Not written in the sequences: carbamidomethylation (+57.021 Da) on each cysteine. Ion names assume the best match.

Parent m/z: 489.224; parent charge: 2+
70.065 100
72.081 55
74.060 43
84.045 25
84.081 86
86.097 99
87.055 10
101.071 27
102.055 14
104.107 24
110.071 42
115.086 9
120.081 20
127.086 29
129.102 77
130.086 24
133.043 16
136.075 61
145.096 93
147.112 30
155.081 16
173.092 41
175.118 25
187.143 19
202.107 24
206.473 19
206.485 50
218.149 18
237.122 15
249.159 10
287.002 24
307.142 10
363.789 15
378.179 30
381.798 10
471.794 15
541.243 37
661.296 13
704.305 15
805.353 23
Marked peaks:
- 147.112: y1 +K
- 218.149: y2 +A
- 378.179: y3 +C
- 541.243: y4 +Y
- 704.305: y5 +Y
- 805.353: y6 +T
- 173.092: b2 +TA
- 129.102: y1-18
- 130.086: y1-17
- 155.081: b2-18
- 74.060: a1
- 145.096: a2
- 84.081: imm K-17
- 133.043: imm C(cam)
- 136.075: imm Y
Peptide: TATYYCAK, secure, 99%
Mods: only the fixed ones | Elemental formula: C43H64N10O14S | Bonds covered: 6 of 7 | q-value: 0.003

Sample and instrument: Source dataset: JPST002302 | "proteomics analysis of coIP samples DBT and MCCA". organism=Mus musculus. Conditions of this sample: genotype: wild type; treatment: anti-MCCA antibody pull-down. Enzyme: trypsin. Instrument = Q Exactive; fragmentation = HCD.